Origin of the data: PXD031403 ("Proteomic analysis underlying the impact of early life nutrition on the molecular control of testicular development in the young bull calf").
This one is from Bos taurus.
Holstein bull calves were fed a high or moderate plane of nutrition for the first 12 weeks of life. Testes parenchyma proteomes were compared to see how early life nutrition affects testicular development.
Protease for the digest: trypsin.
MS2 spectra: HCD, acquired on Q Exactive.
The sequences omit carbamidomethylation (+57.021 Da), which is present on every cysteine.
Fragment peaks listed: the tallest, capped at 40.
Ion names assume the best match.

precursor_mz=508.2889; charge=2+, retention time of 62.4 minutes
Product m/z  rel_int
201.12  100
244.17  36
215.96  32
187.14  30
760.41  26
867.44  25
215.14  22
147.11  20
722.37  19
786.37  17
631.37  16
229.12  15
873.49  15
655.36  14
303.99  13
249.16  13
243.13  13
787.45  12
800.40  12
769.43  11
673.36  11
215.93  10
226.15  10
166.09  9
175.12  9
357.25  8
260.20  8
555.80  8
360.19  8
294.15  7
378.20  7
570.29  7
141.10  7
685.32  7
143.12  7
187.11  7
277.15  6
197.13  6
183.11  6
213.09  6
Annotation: 147.11 y1, 260.20 y2, 631.37 y5, 760.41 y6, 873.49 y7
Plausible peptides:
1. AALELEELK	90%
Modifications: none; Monoisotopic mass: 1014.5597 Da; Cleavages seen: 5 of 8; Order not shown by the fragments: L5-E7